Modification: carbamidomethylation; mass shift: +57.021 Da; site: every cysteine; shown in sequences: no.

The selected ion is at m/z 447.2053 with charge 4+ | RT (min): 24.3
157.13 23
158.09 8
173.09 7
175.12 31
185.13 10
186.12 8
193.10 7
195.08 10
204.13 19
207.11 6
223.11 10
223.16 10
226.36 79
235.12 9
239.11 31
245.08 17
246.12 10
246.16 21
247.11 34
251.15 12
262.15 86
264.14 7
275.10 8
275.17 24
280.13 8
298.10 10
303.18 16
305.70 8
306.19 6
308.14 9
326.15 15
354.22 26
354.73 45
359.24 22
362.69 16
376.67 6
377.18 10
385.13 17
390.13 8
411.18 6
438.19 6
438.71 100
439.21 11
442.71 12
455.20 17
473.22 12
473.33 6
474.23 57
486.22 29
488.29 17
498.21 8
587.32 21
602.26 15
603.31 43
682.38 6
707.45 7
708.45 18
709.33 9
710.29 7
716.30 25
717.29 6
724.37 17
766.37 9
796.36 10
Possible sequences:
  THSFENVSCHLPDSR - 0.99
Mods: only the fixed ones; Theoretical neutral mass: 1784.7900 Da; Error: +1.2 ppm; Intensity explained: 37%; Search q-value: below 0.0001; From protein: DENN domain-containing protein 4C (DENND4C, Q5VZ89); Residues: 1097-1111; Observed mass: 1784.792 Da; Stretches of unproven order: T1-H2
Fragment ions:
158.09	y1-NH3
175.12	y1
239.11	b2
262.15	y2
308.14	b3-H2O
326.15	b3
362.69	y6++
377.18	y3
385.13	SCH internal
411.18	CHL internal
442.71	y7++
455.20	b4-H2O
473.22	b4
474.23	y4
486.22	y8++
587.32	y5
602.26	b5
716.30	b6
724.37	y6

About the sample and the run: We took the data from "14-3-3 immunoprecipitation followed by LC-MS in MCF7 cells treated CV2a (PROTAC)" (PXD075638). The origin of the sample is Homo sapiens. Conditions of this sample: strain: MCF7; material: cells; extract: pan-14-3-3 immunoprecipitation. Enzyme: trypsin. For these measurements the instrument was Orbitrap Exploris 480 and fragmentation was done by HCD.